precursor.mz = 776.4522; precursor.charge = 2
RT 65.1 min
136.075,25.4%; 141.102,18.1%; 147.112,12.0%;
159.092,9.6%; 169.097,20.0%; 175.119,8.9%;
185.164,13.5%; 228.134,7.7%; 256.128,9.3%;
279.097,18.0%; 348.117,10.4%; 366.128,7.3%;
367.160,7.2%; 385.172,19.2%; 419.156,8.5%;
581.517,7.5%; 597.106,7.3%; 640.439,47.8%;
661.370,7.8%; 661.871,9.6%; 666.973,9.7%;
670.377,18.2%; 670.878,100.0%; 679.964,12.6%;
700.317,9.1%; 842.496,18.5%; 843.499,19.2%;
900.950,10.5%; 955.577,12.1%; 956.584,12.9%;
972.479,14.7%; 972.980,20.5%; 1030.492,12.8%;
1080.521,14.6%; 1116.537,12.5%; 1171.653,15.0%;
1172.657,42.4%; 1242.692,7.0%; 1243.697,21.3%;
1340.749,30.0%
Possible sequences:
1. VLPASELSDPGLLLK - almost certain
Elemental formula: C71H122N16O22 | Theoretical neutral mass: 1550.8920 Da | Share of listed intensity explained: 32% | Cleavages seen: 7 of 14 | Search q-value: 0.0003 | Measured neutral mass: 1550.890 Da | Stretches of unproven order: V1-L2, S5-E6, S8-D9, P10-L14
Annotation:
147.112 y1
185.164 a2
256.128 internal PAS
385.172 internal PASE
640.439 y6
661.370 y13-H2O²⁺
661.871 y13-H2O²⁺ 13C
670.377 y13²⁺
842.496 y8
843.499 y8 13C
955.577 y9
956.584 y9 13C
1171.653 y11
1242.692 y12

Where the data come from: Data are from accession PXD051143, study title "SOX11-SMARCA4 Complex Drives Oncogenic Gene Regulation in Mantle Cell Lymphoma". Species: Homo sapiens. Conditions of this sample: strain: JVM2; material: nuclear protein extract; genotype: BioID2-SOX11 fusion; treatment: doxycycline 0.1 ug/mL and biotin 50 uM; time: 24 h; extract: streptavidin pull-down of biotinylated proteins. The proteins were cleaved with trypsin. For these measurements the instrument was Orbitrap Fusion Lumos and fragmentation was done by HCD.